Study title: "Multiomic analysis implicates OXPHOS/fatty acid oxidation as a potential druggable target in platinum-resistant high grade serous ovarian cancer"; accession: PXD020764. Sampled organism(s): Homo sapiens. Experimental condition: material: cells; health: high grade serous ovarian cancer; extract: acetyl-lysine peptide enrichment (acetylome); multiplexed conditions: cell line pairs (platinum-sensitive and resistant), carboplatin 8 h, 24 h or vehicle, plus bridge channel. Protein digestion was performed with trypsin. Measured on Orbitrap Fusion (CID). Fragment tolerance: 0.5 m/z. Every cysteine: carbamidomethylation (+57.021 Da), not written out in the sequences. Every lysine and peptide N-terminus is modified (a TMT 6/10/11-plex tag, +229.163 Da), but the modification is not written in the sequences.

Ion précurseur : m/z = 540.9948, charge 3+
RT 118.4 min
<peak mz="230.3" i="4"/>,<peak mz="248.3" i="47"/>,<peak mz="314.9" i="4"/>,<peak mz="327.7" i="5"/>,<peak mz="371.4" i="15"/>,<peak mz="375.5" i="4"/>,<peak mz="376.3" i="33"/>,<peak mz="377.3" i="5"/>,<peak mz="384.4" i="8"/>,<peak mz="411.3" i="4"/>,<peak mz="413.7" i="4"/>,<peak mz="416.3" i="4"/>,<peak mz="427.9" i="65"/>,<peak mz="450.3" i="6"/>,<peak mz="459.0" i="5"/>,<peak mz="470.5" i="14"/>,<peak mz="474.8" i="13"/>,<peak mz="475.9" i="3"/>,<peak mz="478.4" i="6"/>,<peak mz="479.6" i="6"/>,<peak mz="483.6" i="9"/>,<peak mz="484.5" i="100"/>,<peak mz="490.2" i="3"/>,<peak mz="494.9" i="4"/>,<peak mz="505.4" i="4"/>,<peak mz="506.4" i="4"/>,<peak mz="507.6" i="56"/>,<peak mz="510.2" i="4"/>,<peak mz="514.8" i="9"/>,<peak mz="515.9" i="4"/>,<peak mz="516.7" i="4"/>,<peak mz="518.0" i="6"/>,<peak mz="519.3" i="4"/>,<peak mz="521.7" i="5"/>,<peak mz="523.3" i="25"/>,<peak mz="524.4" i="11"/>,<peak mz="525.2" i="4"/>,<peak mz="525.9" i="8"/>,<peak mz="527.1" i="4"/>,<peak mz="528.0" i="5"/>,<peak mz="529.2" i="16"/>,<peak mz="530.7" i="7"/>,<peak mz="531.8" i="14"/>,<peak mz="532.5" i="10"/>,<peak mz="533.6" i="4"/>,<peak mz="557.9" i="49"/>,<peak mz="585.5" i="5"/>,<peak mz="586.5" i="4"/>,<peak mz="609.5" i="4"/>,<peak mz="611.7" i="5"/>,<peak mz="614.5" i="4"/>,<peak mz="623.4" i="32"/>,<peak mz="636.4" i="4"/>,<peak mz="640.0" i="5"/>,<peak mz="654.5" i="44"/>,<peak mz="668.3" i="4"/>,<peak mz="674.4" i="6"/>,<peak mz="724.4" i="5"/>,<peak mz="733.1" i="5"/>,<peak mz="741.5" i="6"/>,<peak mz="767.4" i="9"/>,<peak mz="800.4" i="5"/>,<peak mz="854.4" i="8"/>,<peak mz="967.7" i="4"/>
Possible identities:
1) HNFLLLFMK	99%
PTMs: only the fixed ones
Molecular formula: C73[13C]8H127N15[15N]2O15S
Theoretical neutral mass: 1619.9627 Da
Precursor error: -0.1 ppm
Intensity explained: 56%
From protein: Microtubule cross-linking factor 2 (MTCL2, O94964)
Protein positions: 907-915
Organism: Homo sapiens
Residues whose order the peaks leave open: H1-L4
Fragment assignments: 371.4 (b4(2+)), 376.3 (y1), 377.3 (y1 iso1), 384.4 (y4(2+)), 427.9 (b5(2+)), 484.5 (b6(2+)), 507.6 (y2), 557.9 (b7(2+)), 623.4 (b8(2+)), 636.4 (y3-H2O), 654.5 (y3), 741.5 (b4), 767.4 (y4), 854.4 (b5), 967.7 (b6)